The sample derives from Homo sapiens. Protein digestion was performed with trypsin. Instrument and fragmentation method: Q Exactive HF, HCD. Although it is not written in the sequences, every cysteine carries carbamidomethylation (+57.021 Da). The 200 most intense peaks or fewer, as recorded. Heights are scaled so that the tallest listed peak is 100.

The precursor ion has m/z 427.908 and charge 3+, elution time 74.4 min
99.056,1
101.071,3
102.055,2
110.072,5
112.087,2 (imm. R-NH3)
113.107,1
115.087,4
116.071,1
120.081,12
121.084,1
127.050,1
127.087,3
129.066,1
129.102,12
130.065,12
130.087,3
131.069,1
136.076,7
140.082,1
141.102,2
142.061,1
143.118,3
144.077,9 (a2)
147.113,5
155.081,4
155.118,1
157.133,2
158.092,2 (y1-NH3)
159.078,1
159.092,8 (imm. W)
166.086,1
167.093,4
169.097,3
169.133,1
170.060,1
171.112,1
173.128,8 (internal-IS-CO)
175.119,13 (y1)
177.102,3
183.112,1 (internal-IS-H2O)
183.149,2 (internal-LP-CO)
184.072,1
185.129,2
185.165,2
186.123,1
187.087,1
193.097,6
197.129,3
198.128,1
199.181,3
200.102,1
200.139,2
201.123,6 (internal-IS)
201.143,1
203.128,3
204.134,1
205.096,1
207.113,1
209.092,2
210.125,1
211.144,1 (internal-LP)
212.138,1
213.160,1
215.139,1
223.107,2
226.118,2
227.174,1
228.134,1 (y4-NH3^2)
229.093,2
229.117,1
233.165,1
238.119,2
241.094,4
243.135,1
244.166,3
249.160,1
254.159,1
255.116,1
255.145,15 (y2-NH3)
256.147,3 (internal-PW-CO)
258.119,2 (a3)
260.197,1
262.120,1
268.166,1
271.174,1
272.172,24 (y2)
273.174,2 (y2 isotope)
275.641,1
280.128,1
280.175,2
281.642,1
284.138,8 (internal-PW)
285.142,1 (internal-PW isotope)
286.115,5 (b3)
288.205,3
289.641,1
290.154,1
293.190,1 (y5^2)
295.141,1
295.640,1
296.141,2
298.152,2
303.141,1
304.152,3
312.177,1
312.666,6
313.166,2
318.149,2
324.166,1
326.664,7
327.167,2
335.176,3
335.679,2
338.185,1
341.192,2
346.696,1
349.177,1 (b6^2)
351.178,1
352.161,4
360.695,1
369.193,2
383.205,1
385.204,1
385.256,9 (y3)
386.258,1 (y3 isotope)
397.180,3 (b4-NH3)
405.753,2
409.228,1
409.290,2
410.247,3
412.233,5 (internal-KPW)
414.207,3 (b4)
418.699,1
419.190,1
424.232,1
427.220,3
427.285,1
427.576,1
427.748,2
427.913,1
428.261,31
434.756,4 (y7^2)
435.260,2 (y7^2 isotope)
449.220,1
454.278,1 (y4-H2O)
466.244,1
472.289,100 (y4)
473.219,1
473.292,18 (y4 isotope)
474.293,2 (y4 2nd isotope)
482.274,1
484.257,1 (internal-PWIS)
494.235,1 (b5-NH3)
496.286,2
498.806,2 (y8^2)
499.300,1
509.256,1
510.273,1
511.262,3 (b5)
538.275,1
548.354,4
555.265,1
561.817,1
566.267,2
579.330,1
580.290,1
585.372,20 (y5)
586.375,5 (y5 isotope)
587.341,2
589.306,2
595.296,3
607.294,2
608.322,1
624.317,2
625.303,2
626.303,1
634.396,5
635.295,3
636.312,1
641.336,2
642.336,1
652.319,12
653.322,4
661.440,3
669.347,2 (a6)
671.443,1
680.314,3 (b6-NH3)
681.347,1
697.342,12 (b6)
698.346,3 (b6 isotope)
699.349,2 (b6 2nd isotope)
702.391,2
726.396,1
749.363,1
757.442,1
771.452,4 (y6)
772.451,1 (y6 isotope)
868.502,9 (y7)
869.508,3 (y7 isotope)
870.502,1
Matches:
1. NGNKPWISLPR - 99%
Modifications: none | Chemical formula: C58H92N18O15 | Theoretical neutral mass: 1280.6990 Da | Intensity explained: 49% | Peptide ends: one end was not made by the enzyme